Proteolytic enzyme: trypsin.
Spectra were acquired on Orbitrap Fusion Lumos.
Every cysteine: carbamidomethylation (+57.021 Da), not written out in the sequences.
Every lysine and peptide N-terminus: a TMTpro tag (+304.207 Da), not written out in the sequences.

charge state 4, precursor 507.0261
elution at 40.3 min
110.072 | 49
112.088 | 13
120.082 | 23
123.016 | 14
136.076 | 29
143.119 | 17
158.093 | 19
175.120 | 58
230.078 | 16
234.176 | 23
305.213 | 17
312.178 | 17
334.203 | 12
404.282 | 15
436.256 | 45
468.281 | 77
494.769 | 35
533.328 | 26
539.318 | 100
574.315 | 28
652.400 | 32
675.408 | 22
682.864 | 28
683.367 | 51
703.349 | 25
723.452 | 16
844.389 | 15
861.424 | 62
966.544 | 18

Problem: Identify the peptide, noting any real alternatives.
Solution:
1) YAIAVNDLGTEYVHR (0.99)

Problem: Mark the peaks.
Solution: b(2) = 539.318, b(1) = 468.281, y(7) = 861.424, y(1) = 175.120, imm(H) = 110.072, b(3) = 652.400, imm(Y) = 136.076, y(4) = 574.315, y(5) = 703.349, y(1)-NH3 = 158.093, y(2) = 312.178, cleaved tag = 305.213, internal ND = 230.078, y(7)-NH3 = 844.389, imm(R-NH3) = 112.088

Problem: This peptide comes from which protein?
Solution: Glutaminase kidney isoform, mitochondrial (Gls, D3Z7P3), residues 298 to 312.

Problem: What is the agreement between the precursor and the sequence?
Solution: From the calculated m/z, 507.0236, an error of +5.0 ppm follows.